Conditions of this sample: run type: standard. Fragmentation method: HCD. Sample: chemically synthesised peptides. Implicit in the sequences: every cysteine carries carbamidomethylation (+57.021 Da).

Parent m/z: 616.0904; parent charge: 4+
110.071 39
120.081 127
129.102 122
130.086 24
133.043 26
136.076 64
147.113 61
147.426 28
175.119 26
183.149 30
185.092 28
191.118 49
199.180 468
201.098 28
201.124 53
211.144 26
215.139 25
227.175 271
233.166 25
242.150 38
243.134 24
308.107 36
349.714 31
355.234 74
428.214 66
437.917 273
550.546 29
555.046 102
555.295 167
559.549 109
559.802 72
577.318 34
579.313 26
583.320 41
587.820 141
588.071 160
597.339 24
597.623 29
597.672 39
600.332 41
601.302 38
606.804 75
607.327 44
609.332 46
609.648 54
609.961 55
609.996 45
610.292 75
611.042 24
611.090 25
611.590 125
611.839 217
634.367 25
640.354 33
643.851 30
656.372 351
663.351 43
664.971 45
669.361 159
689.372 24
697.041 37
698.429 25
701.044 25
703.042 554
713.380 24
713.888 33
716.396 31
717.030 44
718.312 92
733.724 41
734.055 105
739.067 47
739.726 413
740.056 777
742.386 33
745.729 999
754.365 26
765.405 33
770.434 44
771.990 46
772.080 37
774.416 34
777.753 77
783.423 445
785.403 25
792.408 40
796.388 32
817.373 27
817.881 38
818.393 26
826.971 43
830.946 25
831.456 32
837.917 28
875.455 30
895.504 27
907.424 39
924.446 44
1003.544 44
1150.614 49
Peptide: ILQTSEHLLDARAVVTHSEITK (99%)
Formula: C107H181N31O35
Theoretical neutral mass: 2460.3336 Da
Bonds covered: 15 of 21
Neutral mass: 2460.332 Da
Order not shown by the fragments: A11-R12, A13-T16, S18-E19, I20-T21
Peak assignments: y1 (147.11) | y5 (577.32) | y12^2+ (656.37) | y12^3+ (437.92) | y13^2+ (713.89) | y14^2+ (770.43) | y15^2+ (826.97) | y16^2+ (895.50) | y16^3+ (597.34) | y17^3+ (640.35) | y18^2+ (1003.54) | y18^3+ (669.36) | y19^3+ (703.04) | y20^3+ (745.73) | y20^4+ (559.55) | y21^3+ (783.42) | y21^4+ (587.82) | b2 (227.18) | b3 (355.23) | b10 (1150.61) | b12^2+ (689.37) | b16^3+ (583.32) | b19^3+ (701.04) | y1-H2O (129.10) | y1-NH3 (130.09) | a2 (199.18) | precursor-H2O^4+ (611.59) | precursor-NH3^4+ (611.84) | VT internal (201.12) | IT internal (215.14) | LQ internal (242.15) | EI internal (243.13) | imm(H) (110.07) | y20^4+ iso1 (559.80) | y21^4+ iso1 (588.07) | y16^3+ iso1 (597.67)